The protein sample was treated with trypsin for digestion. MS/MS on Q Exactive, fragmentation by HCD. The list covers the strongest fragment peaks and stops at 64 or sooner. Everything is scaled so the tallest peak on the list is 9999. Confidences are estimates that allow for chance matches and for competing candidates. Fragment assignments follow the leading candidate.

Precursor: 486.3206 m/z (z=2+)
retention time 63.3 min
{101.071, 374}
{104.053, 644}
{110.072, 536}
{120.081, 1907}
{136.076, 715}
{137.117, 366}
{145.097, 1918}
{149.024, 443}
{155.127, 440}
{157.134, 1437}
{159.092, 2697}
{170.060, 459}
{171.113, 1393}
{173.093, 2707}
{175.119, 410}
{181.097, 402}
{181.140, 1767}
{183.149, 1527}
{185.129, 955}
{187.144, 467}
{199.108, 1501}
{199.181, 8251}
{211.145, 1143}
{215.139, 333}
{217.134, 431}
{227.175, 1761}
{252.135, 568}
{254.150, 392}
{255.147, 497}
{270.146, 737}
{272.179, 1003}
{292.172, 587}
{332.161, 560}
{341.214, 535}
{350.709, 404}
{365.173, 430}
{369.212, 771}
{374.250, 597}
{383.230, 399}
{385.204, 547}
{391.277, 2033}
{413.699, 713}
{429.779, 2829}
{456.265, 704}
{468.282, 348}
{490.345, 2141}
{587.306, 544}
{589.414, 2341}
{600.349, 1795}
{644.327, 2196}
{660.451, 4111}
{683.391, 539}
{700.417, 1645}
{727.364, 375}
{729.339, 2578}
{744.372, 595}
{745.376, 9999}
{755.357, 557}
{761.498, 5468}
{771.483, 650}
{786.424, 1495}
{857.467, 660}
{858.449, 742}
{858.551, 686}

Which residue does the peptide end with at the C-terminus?
Arginine [R].

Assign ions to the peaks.
181.140 y1, 391.277 y3, 490.345 y4, 589.414 y5, 660.451 y6, 761.498 y7, 858.551 y8, 429.779 y8(2+), 211.145 b2, 383.230 b4, 374.250 y3-NH3, 183.149 a2, 252.135 int. PTA-H2O, 270.146 int. PTA, 369.212 int. PTAV, 468.282 int. PTAVV

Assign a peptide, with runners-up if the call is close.
LPTAVVPLR[+6.0201]
Probability: 0.99
Also possible: none

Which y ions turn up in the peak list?
y1, y3, y4, y5, y6, y7 and y8.

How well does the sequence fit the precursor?
With a calculated m/z of 486.3208, the error comes to -0.4 ppm.

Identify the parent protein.
Leucyl-cystinyl aminopeptidase (LNPEP, Q9UIQ6), residues 168 to 176.

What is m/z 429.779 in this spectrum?
Peak at m/z 429.779, assigned y8(2+): the last 8 residues (PTAVVPLR), charge 2+.